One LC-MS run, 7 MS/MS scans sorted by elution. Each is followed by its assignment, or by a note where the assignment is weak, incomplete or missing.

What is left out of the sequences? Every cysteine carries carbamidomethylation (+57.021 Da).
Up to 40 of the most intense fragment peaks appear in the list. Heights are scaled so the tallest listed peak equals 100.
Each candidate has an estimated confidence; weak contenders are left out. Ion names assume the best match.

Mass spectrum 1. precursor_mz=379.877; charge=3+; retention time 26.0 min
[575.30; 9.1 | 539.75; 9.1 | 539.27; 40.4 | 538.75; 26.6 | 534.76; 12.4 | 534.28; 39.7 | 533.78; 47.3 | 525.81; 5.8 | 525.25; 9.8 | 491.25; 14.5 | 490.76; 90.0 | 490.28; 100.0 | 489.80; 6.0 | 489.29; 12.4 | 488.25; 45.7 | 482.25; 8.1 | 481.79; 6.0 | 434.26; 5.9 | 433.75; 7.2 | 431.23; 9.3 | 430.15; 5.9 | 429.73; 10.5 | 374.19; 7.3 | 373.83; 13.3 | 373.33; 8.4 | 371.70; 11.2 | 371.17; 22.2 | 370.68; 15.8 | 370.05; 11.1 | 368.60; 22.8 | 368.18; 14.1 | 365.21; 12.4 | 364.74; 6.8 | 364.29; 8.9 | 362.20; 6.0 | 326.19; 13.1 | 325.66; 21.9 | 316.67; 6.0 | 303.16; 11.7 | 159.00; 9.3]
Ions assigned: 303.16 -> y2 +QR | 431.23 -> y4 +GA | 488.25 -> y5 +G | 365.21 -> y7^2 +IQ | 433.75 -> y8^2 +H | 490.28 -> y9^2 +L | 533.78 -> y10^2 +S | 159.00 -> b2 +AS | 325.66 -> b6^2 | 482.25 -> b10^2 | 316.67 -> b6-H2O^2 | 489.29 -> y5 iso1
Candidates:
1. ASLHIQGGAQR [almost certain]
Chemical formula: C47H80N18O15 | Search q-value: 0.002 | Observed mass: 1136.609 Da

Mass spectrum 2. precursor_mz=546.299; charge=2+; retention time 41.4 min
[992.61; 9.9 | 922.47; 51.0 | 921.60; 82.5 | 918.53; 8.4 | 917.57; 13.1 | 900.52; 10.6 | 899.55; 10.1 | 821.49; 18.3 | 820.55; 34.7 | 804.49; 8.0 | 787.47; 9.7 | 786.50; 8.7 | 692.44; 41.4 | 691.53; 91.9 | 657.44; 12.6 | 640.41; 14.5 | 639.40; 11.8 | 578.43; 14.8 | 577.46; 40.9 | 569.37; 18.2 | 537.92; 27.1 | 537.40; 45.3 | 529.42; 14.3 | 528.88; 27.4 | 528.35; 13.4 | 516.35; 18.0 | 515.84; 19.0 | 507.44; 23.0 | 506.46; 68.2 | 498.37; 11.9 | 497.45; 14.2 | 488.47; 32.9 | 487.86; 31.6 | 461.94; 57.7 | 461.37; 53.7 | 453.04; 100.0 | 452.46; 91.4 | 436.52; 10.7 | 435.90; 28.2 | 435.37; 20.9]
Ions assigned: 435.37 -> y3 +FIR | 506.46 -> y4 +A | 577.46 -> y5 +A | 691.53 -> y6 +N | 820.55 -> y7 +E | 921.60 -> y8 +T | 461.37 -> y8^2 | 992.61 -> y9 +A | 657.44 -> b7 | 804.49 -> b8 +F | 917.57 -> b9 +I | 488.47 -> y4-H2O | 569.37 -> b6-NH3 | 639.40 -> b7-H2O | 640.41 -> b7-NH3 | 786.50 -> b8-H2O | 787.47 -> b8-NH3 | 899.55 -> b9-H2O | 900.52 -> b9-NH3 | 537.40 -> precursor-H2O^2 | 507.44 -> y4 iso1 | 578.43 -> y5 iso1 | 692.44 -> y6 iso1 | 821.49 -> y7 iso1 | 918.53 -> b9 iso1 | 922.47 -> y8 iso1
Candidates:
1. VATENAAFIR [almost certain]
Chemical formula: C48H78N14O15 | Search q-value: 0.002 | Observed mass: 1090.583 Da

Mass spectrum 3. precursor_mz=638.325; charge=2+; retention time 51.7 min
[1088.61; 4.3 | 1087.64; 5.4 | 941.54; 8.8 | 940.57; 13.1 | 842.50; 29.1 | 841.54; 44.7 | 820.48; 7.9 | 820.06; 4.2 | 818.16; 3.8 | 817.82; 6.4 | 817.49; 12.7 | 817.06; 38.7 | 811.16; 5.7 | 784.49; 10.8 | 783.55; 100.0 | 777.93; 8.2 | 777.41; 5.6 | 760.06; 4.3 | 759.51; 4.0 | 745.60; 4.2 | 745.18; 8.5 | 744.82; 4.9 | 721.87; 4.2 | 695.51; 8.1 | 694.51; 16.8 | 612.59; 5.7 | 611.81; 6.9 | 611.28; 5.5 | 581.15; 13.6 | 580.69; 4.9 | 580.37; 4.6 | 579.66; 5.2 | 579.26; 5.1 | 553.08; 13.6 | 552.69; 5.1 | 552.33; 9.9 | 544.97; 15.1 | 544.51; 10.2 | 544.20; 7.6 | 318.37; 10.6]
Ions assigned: 579.66 -> y4 | 694.51 -> y5 +D | 841.54 -> y6 +F | 940.57 -> y7 +V | 1087.64 -> y8 +F | 544.51 -> y8^2 | 318.37 -> b3-H2O | 695.51 -> y5 iso1 | 842.50 -> y6 iso1 | 941.54 -> y7 iso1 | 1088.61 -> y8 iso1
Candidates:
1. STFVFDEFKR [almost certain]
Chemical formula: C60H86N14O17 | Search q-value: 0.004 | Observed mass: 1274.635 Da

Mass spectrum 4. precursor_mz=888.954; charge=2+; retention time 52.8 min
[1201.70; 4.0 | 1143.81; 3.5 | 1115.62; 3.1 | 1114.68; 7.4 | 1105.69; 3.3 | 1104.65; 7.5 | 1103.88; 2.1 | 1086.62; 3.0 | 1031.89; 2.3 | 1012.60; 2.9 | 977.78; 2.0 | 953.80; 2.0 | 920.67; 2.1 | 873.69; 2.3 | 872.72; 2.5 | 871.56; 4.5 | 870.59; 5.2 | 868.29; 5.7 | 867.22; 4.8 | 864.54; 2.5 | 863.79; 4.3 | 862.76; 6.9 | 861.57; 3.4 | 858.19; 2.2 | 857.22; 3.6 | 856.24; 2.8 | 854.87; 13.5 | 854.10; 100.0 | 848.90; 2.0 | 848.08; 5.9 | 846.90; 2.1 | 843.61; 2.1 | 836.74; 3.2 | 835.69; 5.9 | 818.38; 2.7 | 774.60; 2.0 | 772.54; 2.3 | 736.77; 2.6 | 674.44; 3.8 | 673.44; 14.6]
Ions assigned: 673.44 -> y6 | 772.54 -> y7 +V | 843.61 -> y8 +A | 1114.68 -> y11 +PSS | 1104.65 -> b11 | 1086.62 -> b11-H2O | 674.44 -> y6 iso1 | 1105.69 -> b11 iso1 | 1115.62 -> y11 iso1
Candidates:
1. VSLEFSPSSAVPAEQTK [highly likely]
Chemical formula: C78H125N19O28 | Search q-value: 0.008 | Observed mass: 1775.893 Da

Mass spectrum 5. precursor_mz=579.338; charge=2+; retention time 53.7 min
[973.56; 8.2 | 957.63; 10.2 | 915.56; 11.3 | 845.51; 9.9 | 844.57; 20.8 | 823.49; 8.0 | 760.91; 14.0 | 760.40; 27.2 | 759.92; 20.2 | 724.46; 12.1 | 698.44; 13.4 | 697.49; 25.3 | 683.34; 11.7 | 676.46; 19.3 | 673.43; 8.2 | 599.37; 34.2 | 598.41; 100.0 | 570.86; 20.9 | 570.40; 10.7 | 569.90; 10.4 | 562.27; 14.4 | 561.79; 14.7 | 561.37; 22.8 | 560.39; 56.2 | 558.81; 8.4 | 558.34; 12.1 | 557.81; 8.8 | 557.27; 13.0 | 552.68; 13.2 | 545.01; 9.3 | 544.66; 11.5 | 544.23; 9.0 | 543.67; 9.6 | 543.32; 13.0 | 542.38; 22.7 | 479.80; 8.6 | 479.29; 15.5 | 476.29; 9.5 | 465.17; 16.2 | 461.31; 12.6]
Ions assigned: 598.41 -> y6 | 697.49 -> y7 +V | 844.57 -> y8 +F | 957.63 -> y9 +L | 461.31 -> b4 | 560.39 -> b5 +V | 542.38 -> b5-H2O | 570.40 -> precursor-H2O^2 | 561.37 -> b5 iso1 | 599.37 -> y6 iso1 | 698.44 -> y7 iso1 | 845.51 -> y8 iso1
Candidates:
1. SILFVPSAAPR [highly likely]
Chemical formula: C54H88N14O14 | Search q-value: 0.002 | Observed mass: 1156.661 Da

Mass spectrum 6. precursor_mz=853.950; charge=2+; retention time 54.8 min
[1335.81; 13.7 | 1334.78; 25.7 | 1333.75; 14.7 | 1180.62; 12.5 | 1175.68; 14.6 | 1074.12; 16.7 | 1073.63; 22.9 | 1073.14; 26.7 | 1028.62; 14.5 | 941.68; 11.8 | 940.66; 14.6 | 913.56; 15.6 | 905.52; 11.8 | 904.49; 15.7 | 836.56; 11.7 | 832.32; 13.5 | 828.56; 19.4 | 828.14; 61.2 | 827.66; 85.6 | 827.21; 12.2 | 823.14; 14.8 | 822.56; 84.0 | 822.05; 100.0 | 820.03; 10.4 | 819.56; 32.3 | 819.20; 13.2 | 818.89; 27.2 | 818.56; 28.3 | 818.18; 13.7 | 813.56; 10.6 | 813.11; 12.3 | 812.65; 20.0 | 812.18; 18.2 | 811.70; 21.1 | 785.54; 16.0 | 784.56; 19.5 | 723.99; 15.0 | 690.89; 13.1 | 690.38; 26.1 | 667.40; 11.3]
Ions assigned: 913.56 -> y7 | 1028.62 -> y8 +D | 1175.68 -> y9 +F | 1333.75 -> y11 +SA | 667.40 -> y11^2 | 723.99 -> y12^2 +I | 904.49 -> b8-H2O
Candidates:
1. FLISAFDKNTYM(ox)LK [highly likely]
Chemical formula: C80H123N17O22S | Observed mass: 1705.885 Da

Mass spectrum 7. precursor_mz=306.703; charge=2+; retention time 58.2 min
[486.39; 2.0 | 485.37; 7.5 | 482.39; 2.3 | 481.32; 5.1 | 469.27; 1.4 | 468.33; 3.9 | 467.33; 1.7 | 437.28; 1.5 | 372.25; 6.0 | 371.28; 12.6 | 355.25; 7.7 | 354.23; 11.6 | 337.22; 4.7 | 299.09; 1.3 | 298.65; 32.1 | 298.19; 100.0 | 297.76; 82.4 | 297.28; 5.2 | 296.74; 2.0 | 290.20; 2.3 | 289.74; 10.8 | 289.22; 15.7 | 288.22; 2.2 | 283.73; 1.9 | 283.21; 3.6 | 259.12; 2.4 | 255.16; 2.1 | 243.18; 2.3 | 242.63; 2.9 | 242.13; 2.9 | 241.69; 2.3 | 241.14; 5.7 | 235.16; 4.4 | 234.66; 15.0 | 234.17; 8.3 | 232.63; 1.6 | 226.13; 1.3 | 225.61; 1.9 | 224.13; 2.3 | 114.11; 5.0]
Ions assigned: none
Candidates: none found
Observed mass: 611.391 Da

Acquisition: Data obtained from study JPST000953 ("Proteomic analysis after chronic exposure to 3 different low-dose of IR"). The study examines how chronic exposure to low-dose ionizing radiation changes the whole-body proteome of medaka fish. Fish were exposed for 190 days to one of three dose rates (2.25, 21.01 or 204.3 mGy/day), and whole-body proteomes were analysed. Recorded for this sample: organism: Oryzias latipes; material: whole body. Proteolytic enzyme: trypsin. The fragment scans are low resolution (about ±0.5 m/z).